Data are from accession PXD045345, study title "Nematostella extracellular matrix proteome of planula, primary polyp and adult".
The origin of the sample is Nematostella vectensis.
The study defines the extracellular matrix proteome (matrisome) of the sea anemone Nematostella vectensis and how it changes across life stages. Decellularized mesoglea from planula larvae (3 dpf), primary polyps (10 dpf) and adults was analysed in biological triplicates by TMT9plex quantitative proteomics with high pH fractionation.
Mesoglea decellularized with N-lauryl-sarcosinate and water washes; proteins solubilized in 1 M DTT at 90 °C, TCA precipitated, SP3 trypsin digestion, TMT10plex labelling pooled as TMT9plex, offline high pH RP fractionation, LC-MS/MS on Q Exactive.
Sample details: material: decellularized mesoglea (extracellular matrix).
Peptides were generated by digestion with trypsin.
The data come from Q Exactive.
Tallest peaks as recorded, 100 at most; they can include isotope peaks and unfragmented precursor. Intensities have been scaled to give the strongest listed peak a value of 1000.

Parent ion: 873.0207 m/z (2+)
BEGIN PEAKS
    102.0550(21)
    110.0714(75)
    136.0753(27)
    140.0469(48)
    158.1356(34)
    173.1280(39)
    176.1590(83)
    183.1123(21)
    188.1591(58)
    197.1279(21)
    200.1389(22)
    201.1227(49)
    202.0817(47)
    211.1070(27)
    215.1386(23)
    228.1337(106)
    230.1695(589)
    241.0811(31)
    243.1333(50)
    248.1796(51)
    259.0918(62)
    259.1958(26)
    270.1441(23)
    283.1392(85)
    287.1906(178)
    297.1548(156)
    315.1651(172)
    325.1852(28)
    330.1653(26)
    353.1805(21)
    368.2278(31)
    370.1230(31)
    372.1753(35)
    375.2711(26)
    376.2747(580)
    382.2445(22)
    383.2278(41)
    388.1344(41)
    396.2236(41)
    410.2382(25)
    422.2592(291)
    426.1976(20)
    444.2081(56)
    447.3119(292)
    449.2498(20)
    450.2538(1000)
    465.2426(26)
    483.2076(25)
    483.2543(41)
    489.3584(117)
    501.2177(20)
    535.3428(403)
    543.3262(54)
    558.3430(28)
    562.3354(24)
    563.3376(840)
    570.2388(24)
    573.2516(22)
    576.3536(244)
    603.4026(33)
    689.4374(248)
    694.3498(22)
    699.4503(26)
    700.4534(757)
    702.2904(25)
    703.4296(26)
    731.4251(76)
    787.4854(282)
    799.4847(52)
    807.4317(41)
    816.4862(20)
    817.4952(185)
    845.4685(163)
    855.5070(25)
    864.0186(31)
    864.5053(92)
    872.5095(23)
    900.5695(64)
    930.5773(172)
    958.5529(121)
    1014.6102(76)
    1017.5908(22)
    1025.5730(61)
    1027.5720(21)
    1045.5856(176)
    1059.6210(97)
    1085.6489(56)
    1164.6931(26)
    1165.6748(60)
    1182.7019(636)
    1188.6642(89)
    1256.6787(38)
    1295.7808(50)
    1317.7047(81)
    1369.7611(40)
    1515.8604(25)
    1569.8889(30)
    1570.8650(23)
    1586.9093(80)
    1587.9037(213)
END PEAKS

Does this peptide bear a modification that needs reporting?
Yes, it carries a TMT 6/10/11-plex tag on the N-terminus and a TMT 6/10/11-plex tag on K12.

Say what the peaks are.
y1 +K[TMT6plex] = 376.27 | y2 +I = 489.36 | y3 +N = 603.40 | y4 +P = 700.45 | y5 +S = 787.49 | y6 +L = 900.57 | y7 +N = 1014.61 | y8 +A = 1085.65 | y8^2 = 543.33 | y9 +P = 1182.70 | y10 +I = 1295.78 | b1 +[TMT6plex]-G = 287.19 | b2 +Y = 450.25 | b3 +I = 563.34 | b5 +PA = 731.43 | b6 +N = 845.47 | b7 +L = 958.55 | b8 +S = 1045.59 | b10 +PN = 1256.68 | b11 +I = 1369.76 | y9-H2O = 1164.69 | y9-NH3 = 1165.67 | b8-H2O = 1027.57 | a1 = 259.20 | a2 = 422.26 | a3 = 535.34 | a5 = 703.43 | a8 = 1017.59 | prec-H2O^2 = 864.02 | prec-NH3^2 = 864.51 | int. LS-CO = 173.13 | int. LS-H2O = 183.11 | int. NL-CO = 200.14 | int. LS = 201.12 | int. NL = 228.13 | int. PAN = 283.14 | int. NLS-H2O = 297.15 | int. NLS = 315.17 | int. PNI = 325.19 | int. IPAN = 396.22 | int. PANLS = 483.25 | immonium Y = 136.08 | cleaved tag = 230.17

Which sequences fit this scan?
{"[TMT6plex]-GYIPANLSPNIK[TMT6plex]": "confident"}

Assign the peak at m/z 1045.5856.
Ion b8 is the peak at m/z 1045.5856: the first 8 residues (GYIPANLS), charge 1+.

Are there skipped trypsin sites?
Count: 0.